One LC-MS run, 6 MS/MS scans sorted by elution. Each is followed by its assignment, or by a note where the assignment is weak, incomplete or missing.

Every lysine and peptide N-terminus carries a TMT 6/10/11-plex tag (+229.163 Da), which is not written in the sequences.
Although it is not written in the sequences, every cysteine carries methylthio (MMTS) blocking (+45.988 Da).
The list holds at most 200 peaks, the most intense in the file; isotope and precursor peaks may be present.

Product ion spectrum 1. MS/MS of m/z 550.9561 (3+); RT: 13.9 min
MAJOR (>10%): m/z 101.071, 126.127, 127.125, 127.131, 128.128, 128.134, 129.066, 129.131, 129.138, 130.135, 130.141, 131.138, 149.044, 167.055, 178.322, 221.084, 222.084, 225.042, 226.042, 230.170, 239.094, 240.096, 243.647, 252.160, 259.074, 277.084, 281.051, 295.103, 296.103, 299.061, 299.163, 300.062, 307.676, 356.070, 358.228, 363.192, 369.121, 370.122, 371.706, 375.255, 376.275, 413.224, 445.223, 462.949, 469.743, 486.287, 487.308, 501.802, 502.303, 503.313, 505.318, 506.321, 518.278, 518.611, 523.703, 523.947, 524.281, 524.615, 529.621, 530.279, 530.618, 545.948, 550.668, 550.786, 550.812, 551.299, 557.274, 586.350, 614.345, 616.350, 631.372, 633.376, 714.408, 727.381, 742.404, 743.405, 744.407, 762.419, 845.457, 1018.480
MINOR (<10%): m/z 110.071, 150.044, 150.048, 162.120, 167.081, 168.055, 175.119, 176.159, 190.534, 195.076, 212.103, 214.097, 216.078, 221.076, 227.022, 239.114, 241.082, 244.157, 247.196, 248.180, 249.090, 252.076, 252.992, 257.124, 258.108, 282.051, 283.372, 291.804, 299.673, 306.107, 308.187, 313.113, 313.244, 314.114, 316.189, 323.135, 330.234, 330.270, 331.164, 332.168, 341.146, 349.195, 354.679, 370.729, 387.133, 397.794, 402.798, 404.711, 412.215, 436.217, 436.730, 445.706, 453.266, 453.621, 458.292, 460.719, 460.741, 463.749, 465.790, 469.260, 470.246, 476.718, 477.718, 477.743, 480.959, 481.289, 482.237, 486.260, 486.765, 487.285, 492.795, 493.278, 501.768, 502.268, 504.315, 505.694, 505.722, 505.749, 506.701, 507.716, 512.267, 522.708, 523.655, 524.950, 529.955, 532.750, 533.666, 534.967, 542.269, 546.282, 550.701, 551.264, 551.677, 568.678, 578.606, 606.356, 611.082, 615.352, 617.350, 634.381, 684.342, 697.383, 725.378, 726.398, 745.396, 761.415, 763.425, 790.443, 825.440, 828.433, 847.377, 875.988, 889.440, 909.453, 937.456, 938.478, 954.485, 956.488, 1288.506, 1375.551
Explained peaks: 376.275 y1 +K | 505.318 y2 +E | 633.376 y3 +Q | 762.419 y4 +E | 909.453 y5 +M[Oxidation] | 358.228 b1 +Q | 486.287 b2 +Q | 614.345 b3 +Q | 742.404 b4 +Q | 889.440 b5 +M[Oxidation] | 1018.480 b6 +E | 487.308 y2-H2O | 244.157 y2-H2O 2+ | 616.350 y3-NH3 | 308.187 y3-H2O 2+ | 744.407 y4-H2O | 745.396 y4-NH3 | 845.457 y5-CH4SO | 469.260 b2-NH3 | 725.378 b4-NH3 | 825.440 b5-CH4SO | 954.485 b6-CH4SO | 330.234 a1 | 458.292 a2 | 586.350 a3 | 714.408 a4 | 529.621 precursor-CH4SO 3+ | 101.071 Q immonium | 230.170 cleaved tag | 126.127 tag reporter | 127.125 tag reporter | 127.131 tag reporter | 128.128 tag reporter | 128.134 tag reporter | 129.131 tag reporter | 129.138 tag reporter | 130.135 tag reporter | 130.141 tag reporter | 131.138 tag reporter | 487.285 b2 isotope | 529.955 precursor-CH4SO 3+ isotope | 615.352 b3 isotope | 617.350 y3-NH3 isotope | 634.381 y3 isotope | 743.405 b4 isotope | 763.425 y4 isotope
Interpretation: QQQQM[Oxidation]EQEK (very high)
Formula: C62[13C]8H117N17[15N]2O24S; Error: +1.0 ppm; Explained intensity: 39%; Protein: Plectin (Plec, Q9QXS1); Residues: 2682-2690

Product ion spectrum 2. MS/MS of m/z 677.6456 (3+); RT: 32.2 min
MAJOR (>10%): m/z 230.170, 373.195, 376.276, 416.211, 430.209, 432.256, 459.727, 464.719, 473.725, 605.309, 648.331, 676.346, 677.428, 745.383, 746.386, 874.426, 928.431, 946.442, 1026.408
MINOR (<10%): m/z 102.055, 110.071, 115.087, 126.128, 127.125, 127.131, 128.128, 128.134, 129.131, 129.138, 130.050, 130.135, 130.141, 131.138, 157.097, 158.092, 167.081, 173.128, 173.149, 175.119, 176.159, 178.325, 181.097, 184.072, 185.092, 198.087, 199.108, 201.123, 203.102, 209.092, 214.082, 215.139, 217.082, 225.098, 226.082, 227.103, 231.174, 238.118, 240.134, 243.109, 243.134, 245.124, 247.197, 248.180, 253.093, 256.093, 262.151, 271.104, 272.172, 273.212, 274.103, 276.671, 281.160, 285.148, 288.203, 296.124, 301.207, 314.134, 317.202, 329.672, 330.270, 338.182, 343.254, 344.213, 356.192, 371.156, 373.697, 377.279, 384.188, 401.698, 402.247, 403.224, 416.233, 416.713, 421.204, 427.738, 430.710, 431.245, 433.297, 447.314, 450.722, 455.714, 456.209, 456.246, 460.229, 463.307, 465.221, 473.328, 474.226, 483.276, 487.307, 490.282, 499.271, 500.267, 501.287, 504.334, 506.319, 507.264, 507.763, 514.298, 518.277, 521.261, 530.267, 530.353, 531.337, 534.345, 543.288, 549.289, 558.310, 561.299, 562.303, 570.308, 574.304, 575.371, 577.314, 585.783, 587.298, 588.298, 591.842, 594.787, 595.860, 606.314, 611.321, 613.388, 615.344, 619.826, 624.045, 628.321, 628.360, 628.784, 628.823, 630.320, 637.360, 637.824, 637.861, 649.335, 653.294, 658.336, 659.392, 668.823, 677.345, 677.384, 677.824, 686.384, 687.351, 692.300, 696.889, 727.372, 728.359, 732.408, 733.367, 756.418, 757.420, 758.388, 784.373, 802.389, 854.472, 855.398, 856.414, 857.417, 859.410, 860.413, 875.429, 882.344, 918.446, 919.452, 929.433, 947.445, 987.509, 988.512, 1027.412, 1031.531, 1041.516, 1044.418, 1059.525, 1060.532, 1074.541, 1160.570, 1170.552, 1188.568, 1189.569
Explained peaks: 175.119 y1 +R | 262.151 y2 +S | 432.256 y4 +GL | 561.299 y5 +E | 648.331 y6 +S | 745.383 y7 +P | 373.195 y7 2+ | 874.426 y8 +E | 987.509 y9 +L | 1074.541 y10 +S | 344.213 b1 +N | 431.245 b2 +S | 518.277 b3 +S | 605.309 b4 +S | 733.367 b6 +AG | 1044.418 b9 +S[Phospho]GS | 158.092 y1-NH3 | 245.124 y2-NH3 | 543.288 y5-H2O | 630.320 y6-H2O | 727.372 y7-H2O | 728.359 y7-NH3 | 856.414 y8-H2O | 500.267 b3-H2O | 587.298 b4-H2O | 658.336 b5-H2O | 802.389 b7-H3PO4 | 859.410 b8-H3PO4 | 946.442 b9-H3PO4 | 1026.408 b9-H2O | 1059.525 b10-H3PO4 | 1188.568 b11-H3PO4 | 490.282 a3 | 577.314 a4 | 157.097 internal PS-CO | 167.081 internal PS-H2O | 173.128 internal SL-CO | 185.092 internal PS | 199.108 internal EP-CO | 201.123 internal SL | 209.092 internal EP-H2O | 215.139 internal LE-CO | 217.082 internal SE | 227.103 internal EP | 243.134 internal LE | 256.093 internal SEG-H2O | 274.103 internal SEG | 296.124 internal EPS-H2O | 314.134 internal EPS | 371.156 internal PSEG | 102.055 E immonium | 230.170 cleaved tag | 126.128 tag reporter | 127.125 tag reporter | 127.131 tag reporter | 128.128 tag reporter | 128.134 tag reporter | 129.131 tag reporter | 129.138 tag reporter | 130.135 tag reporter | 130.141 tag reporter | 131.138 tag reporter | 231.174 cleaved tag isotope | 373.697 y7 2+ isotope | 562.303 y5 isotope | 588.298 b4-H2O isotope | 606.314 b4 isotope | 649.335 y6 isotope | 746.386 y7 isotope | 857.417 y8-H2O isotope | 860.413 b8-H3PO4 isotope | 875.429 y8 isotope | 947.445 b9-H3PO4 isotope | 988.512 y9 isotope | 1027.412 b9-H2O isotope | 1060.532 b10-H3PO4 isotope | 1189.569 b11-H3PO4 isotope
Interpretation: NSSSAGS[Phospho]GSLEPSEGLSR (very high)
Formula: C75[13C]4H133N23[15N]O36P; Error: -0.3 ppm; Explained intensity: 58%; Protein: DDB1- and CUL4-associated factor 11 (Dcaf11, Q91VU6); Residues: 5-22

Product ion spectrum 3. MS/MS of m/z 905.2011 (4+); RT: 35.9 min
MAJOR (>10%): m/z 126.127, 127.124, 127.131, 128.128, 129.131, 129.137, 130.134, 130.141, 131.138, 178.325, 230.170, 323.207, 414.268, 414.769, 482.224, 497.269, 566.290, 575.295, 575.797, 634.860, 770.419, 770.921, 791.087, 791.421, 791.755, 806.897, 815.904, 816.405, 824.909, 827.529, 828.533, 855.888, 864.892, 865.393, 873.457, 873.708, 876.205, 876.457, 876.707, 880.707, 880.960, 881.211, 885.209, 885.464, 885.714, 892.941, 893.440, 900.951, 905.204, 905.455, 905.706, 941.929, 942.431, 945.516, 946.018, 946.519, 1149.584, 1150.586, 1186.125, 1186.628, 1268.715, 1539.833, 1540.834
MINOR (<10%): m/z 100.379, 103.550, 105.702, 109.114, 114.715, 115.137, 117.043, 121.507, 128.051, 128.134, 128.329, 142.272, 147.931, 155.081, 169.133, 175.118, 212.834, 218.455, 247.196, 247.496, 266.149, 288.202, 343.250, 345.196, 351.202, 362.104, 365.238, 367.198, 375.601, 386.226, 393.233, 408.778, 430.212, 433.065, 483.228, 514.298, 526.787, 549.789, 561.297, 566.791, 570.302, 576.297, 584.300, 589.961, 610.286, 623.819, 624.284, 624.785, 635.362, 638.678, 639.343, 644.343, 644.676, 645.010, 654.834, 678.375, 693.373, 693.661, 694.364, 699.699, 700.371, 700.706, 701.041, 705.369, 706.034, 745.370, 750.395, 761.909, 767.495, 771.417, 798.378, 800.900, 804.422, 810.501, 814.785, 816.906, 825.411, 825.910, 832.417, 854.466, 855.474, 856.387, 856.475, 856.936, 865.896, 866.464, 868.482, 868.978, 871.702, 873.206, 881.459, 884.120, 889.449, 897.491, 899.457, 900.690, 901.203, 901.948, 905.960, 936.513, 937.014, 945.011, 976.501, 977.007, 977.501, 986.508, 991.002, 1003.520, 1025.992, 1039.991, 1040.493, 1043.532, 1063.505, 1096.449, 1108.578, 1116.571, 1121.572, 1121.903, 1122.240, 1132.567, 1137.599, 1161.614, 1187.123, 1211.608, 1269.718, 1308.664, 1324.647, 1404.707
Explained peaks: 175.118 y1 +R | 827.529 y5 | 414.268 y5 2+ | 1268.715 y9 | 634.860 y9 2+ | 678.375 y10 2+ +S | 1539.833 y12 +PS | 770.419 y12 2+ | 868.482 y14 2+ +PV | 945.516 y16 2+ +PG | 1137.599 y20 2+ | 1186.125 y21 2+ +P | 791.087 y21 3+ | 393.233 b1 +Y | 693.373 b5 | 750.395 b6 +G | 497.269 b8 2+ +SR | 624.284 b10 2+ +SS[Phospho] | 864.892 b15 2+ | 941.929 b17 2+ +PG | 1039.991 b19 2+ +PV | 810.501 y5-NH3 | 761.909 y12-NH3 2+ | 936.513 y16-H2O 2+ | 976.501 b8-NH3 | 1149.584 b10-H3PO4 | 575.295 b10-H3PO4 2+ | 623.819 b11-H3PO4 2+ | 798.378 b14-H2O 2+ | 815.904 b15-H3PO4 2+ | 855.888 b15-H2O 2+ | 892.941 b17-H3PO4 2+ | 991.002 b19-H3PO4 2+ | 365.238 a1 | 880.707 precursor-H3PO4 4+ | 900.951 precursor-NH3 4+ | 905.204 precursor 4+ | 155.081 internal PG | 266.149 internal PPA | 351.202 internal PGPV | 367.198 internal PPAT | 482.224 internal PPATD | 230.170 cleaved tag | 126.127 tag reporter | 127.124 tag reporter | 127.131 tag reporter | 128.128 tag reporter | 128.134 tag reporter | 129.131 tag reporter | 129.137 tag reporter | 130.134 tag reporter | 130.141 tag reporter | 131.138 tag reporter | 414.769 y5 2+ isotope | 483.228 internal PPATD isotope | 575.797 b10-H3PO4 2+ isotope | 576.297 b10-H3PO4 2+ 2nd isotope | 624.785 b10 2+ isotope | 635.362 y9 2+ isotope | 770.921 y12 2+ isotope | 771.417 y12 2+ 2nd isotope | 791.421 y21 3+ isotope | 791.755 y21 3+ 2nd isotope | 816.405 b15-H3PO4 2+ isotope | 816.906 b15-H3PO4 2+ 2nd isotope | 828.533 y5 isotope | 856.387 b15-H2O 2+ isotope | 865.393 b15 2+ isotope | 865.896 b15 2+ 2nd isotope | 868.978 y14 2+ isotope | 880.960 precursor-H3PO4 4+ isotope | 881.211 precursor-H3PO4 4+ 2nd isotope | 881.459 precursor-H3PO4 4+ 3rd isotope | 893.440 b17-H3PO4 2+ isotope | 901.203 precursor-NH3 4+ isotope | 905.455 precursor 4+ isotope | 905.706 precursor 4+ 2nd isotope | 905.960 precursor 4+ 3rd isotope | 937.014 y16-H2O 2+ isotope | 942.431 b17 2+ isotope | 946.018 y16 2+ isotope | 946.519 y16 2+ 2nd isotope | 977.501 b8-NH3 isotope | 1040.493 b19 2+ isotope | 1150.586 b10-H3PO4 isotope | 1186.628 y21 2+ isotope | 1187.123 y21 2+ 2nd isotope | 1269.718 y9 isotope | 1540.834 y12 isotope
Interpretation: YGGSVGSRSS[Phospho]PPATDPGPVPSSPSQEPPTKR (moderate); alternatively YGGSVGSRS[Phospho]SPPATDPGPVPSSPSQEPPTKR (very low)
Same sequence; the site is what is uncertain.
Protein: UBX domain-containing protein 1 (Ubxn1, Q922Y1); Residues: 179-209

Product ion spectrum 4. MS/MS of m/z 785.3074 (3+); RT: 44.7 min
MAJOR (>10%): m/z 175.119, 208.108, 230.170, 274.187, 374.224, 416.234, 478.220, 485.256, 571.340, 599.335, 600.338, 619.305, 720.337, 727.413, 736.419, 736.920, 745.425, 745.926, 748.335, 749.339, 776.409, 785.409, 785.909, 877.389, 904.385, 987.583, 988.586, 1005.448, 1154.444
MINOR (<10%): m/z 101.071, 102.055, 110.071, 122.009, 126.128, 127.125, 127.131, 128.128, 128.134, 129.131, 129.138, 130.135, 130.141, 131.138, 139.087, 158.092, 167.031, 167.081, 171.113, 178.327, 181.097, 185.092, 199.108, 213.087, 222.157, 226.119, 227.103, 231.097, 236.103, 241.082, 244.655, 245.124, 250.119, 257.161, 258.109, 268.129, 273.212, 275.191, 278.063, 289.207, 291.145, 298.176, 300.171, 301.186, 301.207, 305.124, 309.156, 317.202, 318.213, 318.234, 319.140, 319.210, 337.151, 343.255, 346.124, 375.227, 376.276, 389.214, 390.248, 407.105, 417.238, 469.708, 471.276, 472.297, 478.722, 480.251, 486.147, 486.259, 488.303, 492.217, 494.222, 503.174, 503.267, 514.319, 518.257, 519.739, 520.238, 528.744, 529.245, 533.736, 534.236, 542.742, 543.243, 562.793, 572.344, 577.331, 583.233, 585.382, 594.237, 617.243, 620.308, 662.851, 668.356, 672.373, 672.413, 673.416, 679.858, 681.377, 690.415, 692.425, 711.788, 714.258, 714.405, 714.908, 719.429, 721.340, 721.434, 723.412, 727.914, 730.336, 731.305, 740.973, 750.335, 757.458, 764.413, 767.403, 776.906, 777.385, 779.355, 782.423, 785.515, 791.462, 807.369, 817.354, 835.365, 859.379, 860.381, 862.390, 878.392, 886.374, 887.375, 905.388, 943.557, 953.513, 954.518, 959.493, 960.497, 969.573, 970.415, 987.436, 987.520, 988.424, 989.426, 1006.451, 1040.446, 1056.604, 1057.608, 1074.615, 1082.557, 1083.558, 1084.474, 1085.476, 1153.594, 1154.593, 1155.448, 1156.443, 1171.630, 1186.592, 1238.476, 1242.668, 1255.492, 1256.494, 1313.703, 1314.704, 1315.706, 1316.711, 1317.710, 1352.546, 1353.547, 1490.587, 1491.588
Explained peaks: 175.119 y1 +R | 274.187 y2 +V | 389.214 y3 +D | 518.257 y4 +E | 619.305 y5 +T | 877.389 y7 +EE | 1005.448 y8 +Q | 1154.444 y9 +C | 1255.492 y10 +T | 1352.546 y11 +P | 317.202 b1 +S | 374.224 b2 +G | 471.276 b3 +P | 599.335 b4 +Q | 748.335 b5 +C | 835.365 b6 +S | 158.092 y1-NH3 | 257.161 y2-NH3 | 730.336 y6-H2O | 859.379 y7-H2O | 987.436 y8-H2O | 988.424 y8-NH3 | 494.222 y8-H2O 2+ | 1238.476 y10-NH3 | 731.305 b5-NH3 | 817.354 b6-H2O | 904.385 b7-H3PO4 | 289.207 a1 | 571.340 a4 | 720.337 a5 | 807.369 a6 | 346.124 internal TED | 407.105 internal CQE | 101.071 Q immonium | 102.055 E immonium | 230.170 cleaved tag | 126.128 tag reporter | 127.125 tag reporter | 127.131 tag reporter | 128.128 tag reporter | 128.134 tag reporter | 129.131 tag reporter | 129.138 tag reporter | 130.135 tag reporter | 130.141 tag reporter | 131.138 tag reporter | 275.191 y2 isotope | 375.227 b2 isotope | 572.344 a4 isotope | 600.338 b4 isotope | 620.308 y5 isotope | 721.340 a5 isotope | 749.339 b5 isotope | 860.381 y7-H2O isotope | 878.392 y7 isotope | 905.388 b7-H3PO4 isotope | 989.426 y8-NH3 isotope | 1006.451 y8 isotope | 1155.448 y9 isotope | 1156.443 y9 2nd isotope | 1256.494 y10 isotope | 1353.547 y11 isotope
Interpretation: SGPQCSS[Phospho]PTCQEETEDVR (very high)
Formula: C85[13C]4H146N24[15N]O39PS4; Error: +2.9 ppm; Explained intensity: 40%; Protein: Palmdelphin (Palmd, Q9JHU2); Residues: 379-396

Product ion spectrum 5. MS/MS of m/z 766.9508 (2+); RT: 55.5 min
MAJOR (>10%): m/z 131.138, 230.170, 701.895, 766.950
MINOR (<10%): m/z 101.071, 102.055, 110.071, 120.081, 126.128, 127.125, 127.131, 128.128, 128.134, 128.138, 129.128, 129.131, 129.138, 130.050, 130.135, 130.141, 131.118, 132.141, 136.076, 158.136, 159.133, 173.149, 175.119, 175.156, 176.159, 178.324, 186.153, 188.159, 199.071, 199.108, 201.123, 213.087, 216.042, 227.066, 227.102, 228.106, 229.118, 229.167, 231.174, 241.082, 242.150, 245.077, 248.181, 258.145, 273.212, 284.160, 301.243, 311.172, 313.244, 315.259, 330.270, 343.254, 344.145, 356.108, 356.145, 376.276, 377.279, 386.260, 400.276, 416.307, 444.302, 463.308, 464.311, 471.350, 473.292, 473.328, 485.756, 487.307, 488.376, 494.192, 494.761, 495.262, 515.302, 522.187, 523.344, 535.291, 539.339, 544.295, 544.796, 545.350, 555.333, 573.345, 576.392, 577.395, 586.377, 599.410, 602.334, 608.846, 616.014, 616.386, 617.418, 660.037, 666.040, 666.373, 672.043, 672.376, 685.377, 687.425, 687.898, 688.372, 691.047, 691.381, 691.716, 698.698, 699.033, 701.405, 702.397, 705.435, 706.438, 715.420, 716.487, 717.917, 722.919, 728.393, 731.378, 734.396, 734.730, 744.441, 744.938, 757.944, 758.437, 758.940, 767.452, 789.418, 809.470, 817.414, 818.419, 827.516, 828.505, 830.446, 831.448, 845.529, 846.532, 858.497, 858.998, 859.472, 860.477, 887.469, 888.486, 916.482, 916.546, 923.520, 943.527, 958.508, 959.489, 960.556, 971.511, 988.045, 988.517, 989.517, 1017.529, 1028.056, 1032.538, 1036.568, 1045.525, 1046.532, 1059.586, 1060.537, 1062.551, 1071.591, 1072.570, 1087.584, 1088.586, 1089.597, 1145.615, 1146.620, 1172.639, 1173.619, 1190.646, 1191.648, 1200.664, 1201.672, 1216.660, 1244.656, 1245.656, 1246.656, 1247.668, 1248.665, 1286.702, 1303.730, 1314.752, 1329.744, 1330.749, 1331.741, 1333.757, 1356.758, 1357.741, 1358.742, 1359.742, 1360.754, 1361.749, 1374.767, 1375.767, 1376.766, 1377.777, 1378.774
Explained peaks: 376.276 y1 +K | 617.418 y3 +QL | 716.487 y4 +V | 845.529 y5 +E | 960.556 y6 +D | 1089.597 y7 +E | 444.302 b2 +TL | 573.345 b3 +E | 688.372 b4 +D | 817.414 b5 +E | 916.482 b6 +V | 471.350 y2-H2O | 599.410 y3-H2O | 827.516 y5-H2O | 828.505 y5-NH3 | 943.527 y6-NH3 | 1071.591 y7-H2O | 1072.570 y7-NH3 | 555.333 b3-H2O | 416.307 a2 | 545.350 a3 | 789.418 a5 | 888.486 a6 | 757.944 precursor-H2O 2+ | 758.437 precursor-NH3 2+ | 766.950 precursor 2+ | 344.145 internal DEV | 101.071 Q immonium | 102.055 E immonium | 230.170 cleaved tag | 126.128 tag reporter | 127.125 tag reporter | 127.131 tag reporter | 128.128 tag reporter | 128.134 tag reporter | 128.138 tag reporter | 129.128 tag reporter | 129.131 tag reporter | 129.138 tag reporter | 130.135 tag reporter | 130.141 tag reporter | 131.138 tag reporter | 132.141 tag reporter isotope | 231.174 cleaved tag isotope | 377.279 y1 isotope | 758.940 precursor-NH3 2+ isotope | 767.452 precursor 2+ isotope | 818.419 b5 isotope | 846.532 y5 isotope
Interpretation: TLEDEVQLK (moderate)

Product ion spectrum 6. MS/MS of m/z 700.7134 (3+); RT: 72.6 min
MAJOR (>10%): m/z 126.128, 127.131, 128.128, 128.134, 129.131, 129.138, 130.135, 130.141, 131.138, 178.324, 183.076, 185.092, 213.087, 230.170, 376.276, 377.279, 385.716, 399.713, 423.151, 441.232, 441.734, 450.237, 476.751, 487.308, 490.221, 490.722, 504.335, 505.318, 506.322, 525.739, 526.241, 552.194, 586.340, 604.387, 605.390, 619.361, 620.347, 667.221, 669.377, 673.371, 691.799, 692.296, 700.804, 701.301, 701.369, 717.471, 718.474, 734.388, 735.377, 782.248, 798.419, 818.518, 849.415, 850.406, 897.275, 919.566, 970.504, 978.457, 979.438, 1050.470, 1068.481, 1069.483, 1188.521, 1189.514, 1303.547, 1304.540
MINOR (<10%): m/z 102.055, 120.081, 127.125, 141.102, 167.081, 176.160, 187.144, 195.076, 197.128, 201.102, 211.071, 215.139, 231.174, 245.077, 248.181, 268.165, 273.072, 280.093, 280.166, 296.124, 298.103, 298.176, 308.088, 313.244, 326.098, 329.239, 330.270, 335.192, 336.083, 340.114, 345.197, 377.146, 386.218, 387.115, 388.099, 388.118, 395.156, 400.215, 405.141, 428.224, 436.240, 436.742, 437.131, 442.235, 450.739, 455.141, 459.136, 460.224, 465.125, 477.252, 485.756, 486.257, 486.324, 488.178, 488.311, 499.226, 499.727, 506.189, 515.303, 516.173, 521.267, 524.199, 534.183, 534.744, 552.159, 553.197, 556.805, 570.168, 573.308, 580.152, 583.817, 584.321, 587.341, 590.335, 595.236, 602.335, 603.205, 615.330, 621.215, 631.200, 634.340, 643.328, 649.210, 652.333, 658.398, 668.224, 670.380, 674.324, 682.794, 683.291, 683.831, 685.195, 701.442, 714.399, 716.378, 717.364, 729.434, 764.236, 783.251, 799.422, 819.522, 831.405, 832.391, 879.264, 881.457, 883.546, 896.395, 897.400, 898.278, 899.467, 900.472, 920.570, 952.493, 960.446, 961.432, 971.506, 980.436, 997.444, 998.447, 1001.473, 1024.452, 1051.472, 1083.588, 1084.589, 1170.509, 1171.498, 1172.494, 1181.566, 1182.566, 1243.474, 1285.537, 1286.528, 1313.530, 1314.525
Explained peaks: 376.276 y1 +K | 505.318 y2 +E | 604.387 y3 +V | 717.471 y4 +L | 818.518 y5 +T | 919.566 y6 +T | 329.239 b1 +V | 515.303 b3 +GE | 586.340 b4 +A | 896.395 b6 +T[Phospho]E | 997.444 b7 +T | 1068.481 b8 +A | 1181.566 b9 +L | 669.377 b5-H3PO4 | 798.419 b6-H3PO4 | 899.467 b7-H3PO4 | 979.438 b7-H2O | 970.504 b8-H3PO4 | 1050.470 b8-H2O | 1083.588 b9-H3PO4 | 487.308 a3 | 102.055 E immonium | 230.170 cleaved tag | 126.128 tag reporter | 127.125 tag reporter | 127.131 tag reporter | 128.128 tag reporter | 128.134 tag reporter | 129.131 tag reporter | 129.138 tag reporter | 130.135 tag reporter | 130.141 tag reporter | 131.138 tag reporter | 231.174 cleaved tag isotope | 377.279 y1 isotope | 488.311 a3 isotope | 506.322 y2 isotope | 587.341 b4 isotope | 605.390 y3 isotope | 670.380 b5-H3PO4 isotope | 718.474 y4 isotope | 799.422 b6-H3PO4 isotope | 819.522 y5 isotope | 897.400 b6 isotope | 900.472 b7-H3PO4 isotope | 920.570 y6 isotope | 971.506 b8-H3PO4 isotope | 980.436 b7-H2O isotope | 998.447 b7 isotope | 1051.472 b8-H2O isotope | 1069.483 b8 isotope | 1084.589 b9-H3PO4 isotope | 1182.566 b9 isotope
Interpretation: VGEAT[Phospho]ETALTTLVEK (very high)
Formula: C83[13C]8H157N18[15N]2O33P; Error: +0.7 ppm; Explained intensity: 35%; Protein: Sarcoplasmic/endoplasmic reticulum calcium ATPase 1 (Atp2a1, Q8R429); Residues: 437-451

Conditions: Source species: Mus musculus. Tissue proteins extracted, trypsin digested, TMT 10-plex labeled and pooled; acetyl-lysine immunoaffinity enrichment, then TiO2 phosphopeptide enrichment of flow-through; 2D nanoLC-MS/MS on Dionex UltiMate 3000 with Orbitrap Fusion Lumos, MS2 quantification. Experimental condition: strain: C57BL/6J; material: quadriceps muscle; extract: TiO2 phosphopeptide enrichment (acetyl-lysine flow-through); sex: male; mixed groups: young, aged, aged + Corylin, pooled reference. Enzyme used for proteolysis: trypsin. Measurements were performed with Orbitrap Fusion Lumos as the instrument.